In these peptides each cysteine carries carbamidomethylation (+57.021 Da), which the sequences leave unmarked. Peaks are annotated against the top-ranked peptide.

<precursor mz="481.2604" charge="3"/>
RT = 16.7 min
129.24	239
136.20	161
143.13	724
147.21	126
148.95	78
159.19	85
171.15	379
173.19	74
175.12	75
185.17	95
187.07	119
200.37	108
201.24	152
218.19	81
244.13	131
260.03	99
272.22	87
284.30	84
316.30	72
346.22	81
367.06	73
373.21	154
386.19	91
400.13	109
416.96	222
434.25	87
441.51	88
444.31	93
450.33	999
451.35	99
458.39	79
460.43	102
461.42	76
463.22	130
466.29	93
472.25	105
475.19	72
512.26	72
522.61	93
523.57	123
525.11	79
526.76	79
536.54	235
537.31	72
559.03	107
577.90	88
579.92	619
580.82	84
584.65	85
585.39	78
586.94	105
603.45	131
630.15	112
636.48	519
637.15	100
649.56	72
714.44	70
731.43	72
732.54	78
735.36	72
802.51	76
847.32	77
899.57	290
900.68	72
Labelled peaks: 147.21 = y1, 218.19 = y2, 346.22 = y3, 603.45 = y5, 731.43 = y6, 802.51 = y7, 899.57 = y8, 450.33 = y8²⁺, 536.54 = y10²⁺, 579.92 = y11²⁺, 636.48 = y12²⁺, 171.15 = b2, 284.30 = b3, 129.24 = y1-H2O, 201.24 = y2-NH3, 458.39 = y4-NH3, 585.39 = y5-H2O, 714.44 = y6-NH3, 143.13 = a2, 900.68 = y8 iso1
Possible identities:
1. AVLSGDPAQKEQAK (99%)
Modified residues: none
Formula: C61H104N18O22
Calculated monoisotopic mass: 1440.7573 Da
Error: +1.5 ppm
Backbone bonds with an ion: 10 of 13
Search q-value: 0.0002
Measured neutral mass: 1440.759 Da
Order taken from the database: A1-V2, G5-D6, K10-E11

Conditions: The analysed material came from Methylorubrum extorquens PA1. The protein sample was treated with trypsin for digestion. The instrument in this experiment was Orbitrap Fusion; ions were fragmented by HCD. Low-resolution MS/MS; allow 0.5 m/z on fragment masses.